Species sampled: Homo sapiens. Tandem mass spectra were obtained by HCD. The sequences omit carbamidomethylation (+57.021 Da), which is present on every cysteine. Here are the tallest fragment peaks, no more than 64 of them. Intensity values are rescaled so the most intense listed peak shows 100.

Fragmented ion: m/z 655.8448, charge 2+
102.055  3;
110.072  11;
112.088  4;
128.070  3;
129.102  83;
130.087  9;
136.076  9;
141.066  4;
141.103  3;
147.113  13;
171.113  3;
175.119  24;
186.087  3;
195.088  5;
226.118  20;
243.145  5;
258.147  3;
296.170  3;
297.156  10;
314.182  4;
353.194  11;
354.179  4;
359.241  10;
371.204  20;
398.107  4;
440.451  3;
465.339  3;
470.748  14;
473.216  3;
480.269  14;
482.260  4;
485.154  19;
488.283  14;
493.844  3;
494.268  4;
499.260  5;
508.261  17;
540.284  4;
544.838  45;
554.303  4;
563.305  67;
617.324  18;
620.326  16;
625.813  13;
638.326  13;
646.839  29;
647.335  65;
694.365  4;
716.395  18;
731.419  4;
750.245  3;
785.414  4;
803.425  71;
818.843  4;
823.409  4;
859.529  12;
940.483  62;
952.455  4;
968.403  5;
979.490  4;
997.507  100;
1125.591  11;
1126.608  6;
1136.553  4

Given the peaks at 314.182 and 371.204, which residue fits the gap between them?
The interval measures 57.022 and matches glycine (G), residue mass 57.021.

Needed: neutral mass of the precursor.
1309.675 Da. Working: subtract the proton mass 1.00728 from the m/z, then multiply by 2.

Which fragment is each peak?
y1 = 175.119 | y3 = 359.241 | y4 = 488.283 | y5 = 617.324 | y6 = 716.395 | y7 = 803.425 | y8 = 940.483 | y8 2+ = 470.748 | y9 = 997.507 | y9 2+ = 499.260 | y10 = 1125.591 | y10 2+ = 563.305 | y11 2+ = 620.326 | b2 = 186.087 | b3 = 314.182 | b4 = 371.204 | b5 = 508.261 | b7 = 694.365 | b8 = 823.409 | b9 = 952.455 | y7-H2O = 785.414 | y9-H2O = 979.490 | y10-H2O 2+ = 554.303 | b3-H2O = 296.170 | b3-NH3 = 297.156 | b4-H2O = 353.194 | b4-NH3 = 354.179 | a5 = 480.269 | p-H2O 2+ = 646.839 | p-NH3 2+ = 647.335 | int GH = 195.088 | int NK = 243.145 | immonium E = 102.055 | immonium H = 110.072 | immonium R-NH3 = 112.088

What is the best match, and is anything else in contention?
ANKGHSVEEALR
P(correct): 0.99